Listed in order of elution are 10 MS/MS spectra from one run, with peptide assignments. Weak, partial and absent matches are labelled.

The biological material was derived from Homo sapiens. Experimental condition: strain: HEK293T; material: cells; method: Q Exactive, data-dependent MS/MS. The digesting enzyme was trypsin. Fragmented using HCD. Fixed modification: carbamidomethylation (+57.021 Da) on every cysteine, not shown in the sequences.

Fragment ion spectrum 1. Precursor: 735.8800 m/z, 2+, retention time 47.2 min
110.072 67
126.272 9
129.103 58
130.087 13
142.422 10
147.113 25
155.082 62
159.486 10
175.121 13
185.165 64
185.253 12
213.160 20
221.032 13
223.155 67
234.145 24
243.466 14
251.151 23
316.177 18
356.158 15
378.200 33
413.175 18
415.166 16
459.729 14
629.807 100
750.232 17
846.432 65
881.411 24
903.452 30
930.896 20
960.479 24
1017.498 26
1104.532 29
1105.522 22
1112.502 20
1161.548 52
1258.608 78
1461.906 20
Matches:
1. LVPGSGGGPGSQVGSSK, 99%
Elemental formula: C61H103N19O23
Organism: Homo sapiens
Fragment ions: y1+ 147.113; y2+ 234.145; y4+ 378.200; y9+ 846.432; y10+ 903.452; y11+ 960.479; y12+ 1017.498; y13+ 1104.532; y14+ 1161.548; y15+ 1258.608; y15++ 629.807; b2+ 213.160; y1-H2O+ 129.103; y1-NH3+ 130.087; a2+ 185.165; int. PG 155.082; int. PGSGG 356.158

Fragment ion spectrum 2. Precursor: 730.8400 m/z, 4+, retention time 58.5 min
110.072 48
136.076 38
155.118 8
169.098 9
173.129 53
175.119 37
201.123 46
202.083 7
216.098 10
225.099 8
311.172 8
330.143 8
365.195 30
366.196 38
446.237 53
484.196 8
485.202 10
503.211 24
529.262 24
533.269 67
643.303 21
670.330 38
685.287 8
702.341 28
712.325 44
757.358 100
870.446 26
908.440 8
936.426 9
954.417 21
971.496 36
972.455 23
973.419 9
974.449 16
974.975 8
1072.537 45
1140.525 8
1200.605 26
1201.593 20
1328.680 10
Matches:
1. LSQNSMHSSPASSNYQQTTISHSPSSR selected as M+1, 90%
Elemental formula: C118H187N39O46S
Organism: Homo sapiens
Fragment ions: y1+ 175.119; y4+ 446.237; y5+ 533.269; y6+ 670.330; y7+ 757.358; y8+ 870.446; y9+ 971.496; y10+ 1072.537; y11+ 1200.605; y12+ 1328.680; y18++ 974.449; b2+ 201.123; b11+ 1140.525; b3-H2O+ 311.172; b9-H2O+ 954.417; a2+ 173.129; int. PA 169.098; int. NS 202.083; int. SQ 216.098; int. HS 225.099; int. SQN 330.143; Imm-H 110.072; Imm-Y 136.076

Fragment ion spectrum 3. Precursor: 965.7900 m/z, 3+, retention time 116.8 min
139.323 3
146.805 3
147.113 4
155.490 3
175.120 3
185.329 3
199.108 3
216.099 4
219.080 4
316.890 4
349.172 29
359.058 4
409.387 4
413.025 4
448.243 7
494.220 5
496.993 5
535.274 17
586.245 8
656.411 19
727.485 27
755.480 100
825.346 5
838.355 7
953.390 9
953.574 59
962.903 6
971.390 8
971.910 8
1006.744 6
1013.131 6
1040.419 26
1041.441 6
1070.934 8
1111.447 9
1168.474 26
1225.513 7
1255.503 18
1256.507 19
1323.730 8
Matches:
1. RLTLATVPTPSEGTN(deam)TSGASECESVSDK, 90%
Elemental formula: C117H195N33O50S
Organism: Homo sapiens
Fragment ions: y1+ 147.113; y3+ 349.172; y4+ 448.243; y5+ 535.274; y8+ 953.390; y9+ 1040.419; y10+ 1111.447; y11+ 1168.474; y12+ 1255.503; y19++ 971.910; y21++ 1070.934; b6+ 656.411; b7+ 755.480; b9+ 953.574; b13+ 1323.730; y19-H2O++ 962.903; a7+ 727.485; int. PT 199.108; int. SGA 216.099; y12+ isotope 1256.507

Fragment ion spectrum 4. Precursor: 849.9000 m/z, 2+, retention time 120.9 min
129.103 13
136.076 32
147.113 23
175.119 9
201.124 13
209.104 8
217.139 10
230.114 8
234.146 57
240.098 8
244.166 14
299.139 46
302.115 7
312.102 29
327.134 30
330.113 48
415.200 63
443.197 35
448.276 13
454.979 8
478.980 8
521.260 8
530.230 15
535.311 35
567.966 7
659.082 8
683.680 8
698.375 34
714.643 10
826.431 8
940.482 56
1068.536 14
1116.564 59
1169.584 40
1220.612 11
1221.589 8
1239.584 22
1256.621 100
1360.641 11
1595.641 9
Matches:
1. (pyro)-QSMISTQNQYSTLSK, 90%
Elemental formula: C71H115N19O27S
Organism: Homo sapiens
Fragment ions: y1+ 147.113; y2+ 234.146; y4+ 448.276; y5+ 535.311; y6+ 698.375; y7+ 826.431; y8+ 940.482; y9+ 1068.536; y10+ 1169.584; y11+ 1256.621; b3+ 330.113; b4+ 443.197; b5+ 530.230; y1-H2O+ 129.103; y11-NH3+ 1239.584; b3-H2O+ 312.102; a3+ 302.115; a4+ 415.200; int. IS 201.124; int. TQ 230.114; Imm-Y 136.076

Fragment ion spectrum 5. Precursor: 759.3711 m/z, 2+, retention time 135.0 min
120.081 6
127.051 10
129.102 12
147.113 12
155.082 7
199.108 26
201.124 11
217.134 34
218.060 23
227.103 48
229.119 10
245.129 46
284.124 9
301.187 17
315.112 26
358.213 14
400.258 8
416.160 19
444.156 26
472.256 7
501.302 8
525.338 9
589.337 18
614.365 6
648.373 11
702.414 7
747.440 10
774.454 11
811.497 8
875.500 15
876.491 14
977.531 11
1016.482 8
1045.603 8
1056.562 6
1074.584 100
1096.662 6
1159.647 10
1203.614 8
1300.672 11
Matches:
1. CGPEPTEVFTVGPK, 99%
Elemental formula: C67H104N16O22S
Organism: Homo sapiens
Fragment ions: y1+ 147.113; y3+ 301.187; y4+ 400.258; y5+ 501.302; y6+ 648.373; y7+ 747.440; y8+ 876.491; y9+ 977.531; y10+ 1074.584; y11+ 1203.614; y12+ 1300.672; b2+ 218.060; b3+ 315.112; b4+ 444.156; y1-H2O+ 129.102; y10-H2O+ 1056.562; a4+ 416.160; int. GP 155.082; int. PT 199.108; int. TV 201.124; int. PE 227.103; int. EV 229.119; int. GPE 284.124; Imm-F 120.081
Looks chimeric with: PFLNGLTGKPVM(ox)VK, 2+, precursor 758.93. Ions: b2+ 245.129; b3+ 358.213; b4+ 472.256; y5+ 589.337; y7+ 774.454; y8+ 875.500; y10+ 1045.603; y11+ 1159.647

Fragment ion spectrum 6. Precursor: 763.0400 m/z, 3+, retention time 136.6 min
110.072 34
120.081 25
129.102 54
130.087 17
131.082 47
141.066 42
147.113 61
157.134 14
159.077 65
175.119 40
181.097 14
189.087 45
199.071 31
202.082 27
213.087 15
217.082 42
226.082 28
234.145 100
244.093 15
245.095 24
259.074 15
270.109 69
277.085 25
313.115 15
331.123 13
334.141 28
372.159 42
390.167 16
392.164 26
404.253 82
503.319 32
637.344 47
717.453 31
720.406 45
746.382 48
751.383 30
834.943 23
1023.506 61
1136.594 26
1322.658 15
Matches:
1. ASEN(deam)SESEYSRSEITLVGISK, 60%
2. ASENSESEYSRSEITLVGISK selected as M+1, 30%
The 1 Da shift has two readings: isotope or deamidation.
Organism: Homo sapiens
Fragment ions for the leading candidate: y1+ 147.113; y2+ 234.145; y4+ 404.253; y5+ 503.319; y7+ 717.453; y15++ 834.943; b2+ 159.077; y1-H2O+ 129.102; y1-NH3+ 130.087; b2-H2O+ 141.066; b3-H2O+ 270.109; a2+ 131.082

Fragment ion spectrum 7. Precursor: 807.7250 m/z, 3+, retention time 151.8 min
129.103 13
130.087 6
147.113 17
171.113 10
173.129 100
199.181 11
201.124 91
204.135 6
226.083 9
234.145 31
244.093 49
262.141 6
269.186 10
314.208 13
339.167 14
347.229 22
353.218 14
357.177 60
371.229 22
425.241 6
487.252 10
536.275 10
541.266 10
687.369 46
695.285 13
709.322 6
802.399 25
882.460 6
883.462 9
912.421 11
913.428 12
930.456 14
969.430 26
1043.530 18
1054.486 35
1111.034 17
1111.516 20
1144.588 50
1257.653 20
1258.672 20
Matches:
1. SLLGIDTEDAIQGRNESCDISK, 90%
Elemental formula: C98H165N29O40S
Organism: Homo sapiens
Fragment ions: y1+ 147.113; y2+ 234.145; y3+ 347.229; y6+ 709.322; y17++ 969.430; y19++ 1054.486; y20++ 1111.034; b2+ 201.124; b3+ 314.208; b4+ 371.229; y1-H2O+ 129.103; y1-NH3+ 130.087; b4-H2O+ 353.218; a2+ 173.129; int. LG 171.113; int. NE-H2O 226.083; int. NE 244.093

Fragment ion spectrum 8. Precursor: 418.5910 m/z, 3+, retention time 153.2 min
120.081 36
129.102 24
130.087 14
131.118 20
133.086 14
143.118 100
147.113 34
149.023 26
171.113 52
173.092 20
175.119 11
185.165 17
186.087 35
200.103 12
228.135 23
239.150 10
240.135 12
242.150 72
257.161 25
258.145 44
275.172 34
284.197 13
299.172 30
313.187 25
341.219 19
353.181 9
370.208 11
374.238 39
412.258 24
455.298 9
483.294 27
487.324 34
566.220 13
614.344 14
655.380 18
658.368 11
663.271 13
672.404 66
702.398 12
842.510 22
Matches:
1. AVLQAVGQLVQK, 99%
Elemental formula: C56H100N16O16
Organism: Homo sapiens
Fragment ions: y1+ 147.113; y2+ 275.172; y3+ 374.238; y4+ 487.324; y6+ 672.404; y8+ 842.510; b2+ 171.113; b3+ 284.197; b4+ 412.258; b5+ 483.294; y1-H2O+ 129.102; y1-NH3+ 130.087; y2-H2O+ 257.161; y2-NH3+ 258.145; y6-NH3+ 655.380; a2+ 143.118; a5+ 455.298; int. GQ 186.087; int. QA 200.103; int. VQ 228.135; int. LQ 242.150; int. QAV 299.172; int. LQA 313.187; int. VLQ 341.219

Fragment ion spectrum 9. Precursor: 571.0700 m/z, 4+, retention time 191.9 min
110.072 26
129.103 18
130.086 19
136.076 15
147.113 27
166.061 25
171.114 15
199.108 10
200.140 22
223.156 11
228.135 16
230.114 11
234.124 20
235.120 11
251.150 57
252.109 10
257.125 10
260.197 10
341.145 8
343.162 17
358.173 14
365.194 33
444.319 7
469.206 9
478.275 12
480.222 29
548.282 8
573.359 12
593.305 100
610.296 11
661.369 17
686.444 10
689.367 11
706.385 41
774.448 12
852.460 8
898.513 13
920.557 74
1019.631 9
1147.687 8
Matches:
1. IHNIDIPTTQ(deam)QVPHIEALLK, 80%
2. IHNIDIPTTQQ(deam)VPHIEALLK, 15%
The fragments leave the site open.
Organism: Homo sapiens
Fragment ions for the leading candidate: y1+ 147.113; y2+ 260.197; y4+ 444.319; y5+ 573.359; y6+ 686.444; y8+ 920.557; y9+ 1019.631; y10+ 1147.687; b2+ 251.150; b3+ 365.194; b4+ 478.275; b5+ 593.305; b6+ 706.385; y1-H2O+ 129.103; y1-NH3+ 130.086; b6-NH3+ 689.367; a2+ 223.156; int. PT-CO 171.114; int. PT 199.108; int. NI-CO 200.140; int. NI 228.135; int. PH 235.120; int. HN 252.109; int. NID 343.162; int. HNID 480.222; int. PHIEA 548.282; int. PHIEAL 661.369; Imm-H 110.072

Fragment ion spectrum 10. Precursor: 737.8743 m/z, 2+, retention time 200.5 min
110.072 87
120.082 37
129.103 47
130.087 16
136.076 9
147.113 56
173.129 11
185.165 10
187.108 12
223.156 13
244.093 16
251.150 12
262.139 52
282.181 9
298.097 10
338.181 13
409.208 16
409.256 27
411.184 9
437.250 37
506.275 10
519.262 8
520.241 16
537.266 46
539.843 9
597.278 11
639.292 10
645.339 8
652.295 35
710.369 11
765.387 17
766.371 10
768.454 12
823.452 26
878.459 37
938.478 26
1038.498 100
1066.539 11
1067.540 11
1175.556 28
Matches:
1. VSLHCLLDQFDK, 99%
Elemental formula: C65H103N17O20S
Organism: Homo sapiens
Fragment ions: y1+ 147.113; y2+ 262.139; y3+ 409.208; y4+ 537.266; y5+ 652.295; y6+ 765.387; y7+ 878.459; y8+ 1038.498; y9+ 1175.556; b2+ 187.108; b4+ 437.250; b5+ 597.278; b6+ 710.369; b7+ 823.452; b8+ 938.478; b9+ 1066.539; y1-H2O+ 129.103; y1-NH3+ 130.087; y4-H2O+ 519.262; y4-NH3+ 520.241; b3-H2O+ 282.181; a4+ 409.256; int. LH-CO 223.156; int. DQ 244.093; int. LH 251.150; int. HC 298.097; int. SLH 338.181; int. LHC 411.184; Imm-H 110.072; Imm-F 120.082; b9+ isotope 1067.540